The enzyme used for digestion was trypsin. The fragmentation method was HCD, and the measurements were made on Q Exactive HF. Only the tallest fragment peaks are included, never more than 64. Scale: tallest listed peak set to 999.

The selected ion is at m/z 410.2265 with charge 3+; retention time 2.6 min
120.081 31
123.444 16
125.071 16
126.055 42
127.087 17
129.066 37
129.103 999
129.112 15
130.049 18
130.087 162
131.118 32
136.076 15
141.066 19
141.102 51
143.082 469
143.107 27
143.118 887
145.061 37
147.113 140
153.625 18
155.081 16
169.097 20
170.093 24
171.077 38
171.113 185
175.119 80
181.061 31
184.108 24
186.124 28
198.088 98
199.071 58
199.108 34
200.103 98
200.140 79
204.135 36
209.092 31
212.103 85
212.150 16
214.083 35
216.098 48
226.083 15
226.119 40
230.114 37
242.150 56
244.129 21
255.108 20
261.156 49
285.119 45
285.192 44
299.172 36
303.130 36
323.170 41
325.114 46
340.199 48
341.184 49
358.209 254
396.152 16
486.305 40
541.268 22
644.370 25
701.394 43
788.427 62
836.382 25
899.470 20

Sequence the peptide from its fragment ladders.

The precursor at m/z 410.2265 with charge 3+ has a neutral mass of 1227.658 Da.

y series, reading in from the C-terminus, initial value water plus a proton (19.018):
y1 147.113: +128.095 = K
y2 261.156: +114.043 = N
y3 358.209: +97.053 = P
y4 486.305: +128.096 = K
y6 644.370: +158.065 = a mass that would fit A + S, or G + T
y7 701.394: +57.024 = G
y8 788.427: +87.033 = S
How far from the last y ion to MH+? 440.24 = a stretch of undetermined residues

Beginning at a proton (1.007), read the b ions from the N-terminus:
b2 143.082: +142.075 = a mass that would fit A + A
b3 200.103: +57.021 = G

Given the precursor mass, the b ion at 200.103 and the y ion at 788.427 break bonds that are 241.14 apart: a mass that would fit L/I + Q

These singly charged ions give only part of the sequence: [142.075 Da]G[241.14 Da]SG[158.065 Da]KPNK.

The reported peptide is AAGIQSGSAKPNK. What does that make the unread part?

AA weighs 142.074, for the gap of 142.075.
IQ weighs 241.143, for the gap of 241.14.
SA weighs 158.069, for the gap of 158.065.
Peptide mass: 1227.657 Da (calculated).

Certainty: 0.99
Ion assignments: {"y1-H2O": 129.10, "b2": 143.08, "y3": 358.21, "y1-NH3": 130.09, "y1": 147.11, "b3": 200.10, "int(GSA-H2O)": 198.09, "y8": 788.43, "int(AGI)": 242.15, "y2": 261.16, "y3-NH3": 341.18, "y3-H2O": 340.20, "int(GSA)": 216.10, "y7": 701.39, "y4": 486.31, "int(GIQ)": 299.17, "int(SGSA)": 303.13, "y6": 644.37, "y2-NH3": 244.13, "b2-H2O": 125.07}